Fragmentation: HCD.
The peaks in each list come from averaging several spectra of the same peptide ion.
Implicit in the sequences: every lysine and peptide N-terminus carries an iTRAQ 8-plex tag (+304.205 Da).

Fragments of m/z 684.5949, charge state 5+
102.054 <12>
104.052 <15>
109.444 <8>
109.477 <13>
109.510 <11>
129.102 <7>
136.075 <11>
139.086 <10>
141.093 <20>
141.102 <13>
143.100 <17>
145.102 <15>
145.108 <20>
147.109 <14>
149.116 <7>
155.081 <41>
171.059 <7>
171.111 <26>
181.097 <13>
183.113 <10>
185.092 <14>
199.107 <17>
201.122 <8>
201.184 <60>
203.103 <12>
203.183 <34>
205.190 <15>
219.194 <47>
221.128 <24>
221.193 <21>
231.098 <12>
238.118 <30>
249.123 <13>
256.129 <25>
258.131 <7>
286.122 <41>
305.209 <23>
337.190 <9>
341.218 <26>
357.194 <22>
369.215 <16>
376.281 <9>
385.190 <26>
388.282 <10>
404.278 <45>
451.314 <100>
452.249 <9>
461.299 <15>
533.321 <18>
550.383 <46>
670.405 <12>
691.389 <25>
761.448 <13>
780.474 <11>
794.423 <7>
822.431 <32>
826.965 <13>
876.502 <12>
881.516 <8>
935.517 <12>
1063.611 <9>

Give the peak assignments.
y1 +K at 451.314; y2 +V at 550.383; y4 +TE at 780.474; y5 +T at 881.516; b1 +V at 404.278; b2 +E at 533.321; b4 +TG at 691.389; b5 +M at 822.431; b6 +I at 935.517; b9 2+ +KPG at 761.448; b10 2+ +M at 826.965; b11 2+ +V at 876.502; a1 at 376.281; int. PTG-H2O at 238.118; int. PTG at 256.129; int. PGM at 286.122; int. PTGL at 369.215; int. PGMV at 385.190; imm. E at 102.054; imm. M at 104.052; tag ion at 305.209

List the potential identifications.
1. VETGMIKPGMVVTFAPTGLTTEVK (99%)

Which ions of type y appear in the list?
y1, y2, y4 and y5.

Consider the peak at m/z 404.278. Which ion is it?
At m/z 404.278: b1, corresponding to the first residue (V), charge 1+.

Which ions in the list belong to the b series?
b1, b2, b4, b5, b6, b9, b10 and b11.

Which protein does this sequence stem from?
Elongation factor 1-alpha 1 (A1, P0DH99), residues 255 to 278 (shared; other genes: 3).